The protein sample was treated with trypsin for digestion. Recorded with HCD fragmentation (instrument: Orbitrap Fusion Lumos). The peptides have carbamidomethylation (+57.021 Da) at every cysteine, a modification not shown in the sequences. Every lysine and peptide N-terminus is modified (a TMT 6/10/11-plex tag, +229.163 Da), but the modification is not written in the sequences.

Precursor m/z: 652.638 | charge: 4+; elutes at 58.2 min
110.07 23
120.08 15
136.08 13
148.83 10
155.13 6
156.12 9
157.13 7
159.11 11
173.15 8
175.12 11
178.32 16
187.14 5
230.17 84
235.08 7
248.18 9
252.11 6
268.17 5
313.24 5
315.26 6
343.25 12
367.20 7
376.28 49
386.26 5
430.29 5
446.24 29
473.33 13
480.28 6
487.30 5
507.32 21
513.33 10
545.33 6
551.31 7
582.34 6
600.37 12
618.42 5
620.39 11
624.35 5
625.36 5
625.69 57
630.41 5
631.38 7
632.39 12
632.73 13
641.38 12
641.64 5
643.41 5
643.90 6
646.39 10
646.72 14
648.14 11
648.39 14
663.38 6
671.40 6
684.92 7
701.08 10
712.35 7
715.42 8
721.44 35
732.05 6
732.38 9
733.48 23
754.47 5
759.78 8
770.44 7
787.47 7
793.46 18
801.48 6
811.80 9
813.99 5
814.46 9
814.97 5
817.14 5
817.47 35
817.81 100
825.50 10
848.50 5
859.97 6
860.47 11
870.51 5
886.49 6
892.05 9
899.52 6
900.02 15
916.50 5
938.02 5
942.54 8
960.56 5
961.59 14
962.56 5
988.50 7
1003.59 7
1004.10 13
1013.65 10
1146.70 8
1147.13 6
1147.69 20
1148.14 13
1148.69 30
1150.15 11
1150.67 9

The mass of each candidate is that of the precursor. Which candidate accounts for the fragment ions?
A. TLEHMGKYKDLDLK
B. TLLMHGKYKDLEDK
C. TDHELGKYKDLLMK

Answer: C (TDHELGKYKDLLMK). Matches (b and y ions) = 2 for A, 5 for B and 15 for C.

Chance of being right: 0.99
Ions assigned: 230.17 -> tag ion, 625.69 -> b10^3+, 376.28 -> y1, 721.44 -> y12^3+, 446.24 -> b2, 733.48 -> y4, 110.07 -> Imm-H, 507.32 -> y2, 648.39 -> precursor-H2O^4+ 13C, 632.73 -> y10^3+, 136.08 -> Imm-Y, 648.14 -> precursor-H2O^4+, 701.08 -> b12^3+, 892.05 -> y9^2+, 759.78 -> y13^3+, 712.35 -> b4, 684.92 -> y7^2+, 663.38 -> b11^3+, 848.50 -> y5, 938.02 -> b10^2+